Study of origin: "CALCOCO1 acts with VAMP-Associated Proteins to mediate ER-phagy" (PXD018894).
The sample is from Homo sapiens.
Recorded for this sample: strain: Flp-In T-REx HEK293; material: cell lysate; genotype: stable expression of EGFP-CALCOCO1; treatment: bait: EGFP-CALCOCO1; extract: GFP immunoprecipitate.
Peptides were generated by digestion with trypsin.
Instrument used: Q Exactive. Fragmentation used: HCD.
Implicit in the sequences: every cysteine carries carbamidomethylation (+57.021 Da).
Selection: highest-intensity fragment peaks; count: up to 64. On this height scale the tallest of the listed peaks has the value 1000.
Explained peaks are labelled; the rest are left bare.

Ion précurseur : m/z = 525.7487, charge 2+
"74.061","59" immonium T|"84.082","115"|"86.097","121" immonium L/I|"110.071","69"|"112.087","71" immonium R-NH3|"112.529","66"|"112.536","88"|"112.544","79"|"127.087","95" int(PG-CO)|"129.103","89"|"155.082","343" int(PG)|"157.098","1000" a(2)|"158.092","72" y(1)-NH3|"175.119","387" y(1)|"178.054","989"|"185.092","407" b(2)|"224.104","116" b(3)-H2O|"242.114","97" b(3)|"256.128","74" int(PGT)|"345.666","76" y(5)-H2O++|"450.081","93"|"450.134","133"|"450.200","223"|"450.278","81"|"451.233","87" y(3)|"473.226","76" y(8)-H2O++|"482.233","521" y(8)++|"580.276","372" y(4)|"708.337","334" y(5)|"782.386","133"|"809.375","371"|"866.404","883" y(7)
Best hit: SPGTQEM[Dioxidation]LR
How sure: 85%
Close rivals: none in contention
Modifications: dioxidation on M7 | Monoisotopic mass: 1049.4812 Da | Precursor mass error: +1.6 ppm | Intensity explained: 67% | Bonds covered: 7 of 8 | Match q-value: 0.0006 | Residues whose order the peaks leave open: M7-L8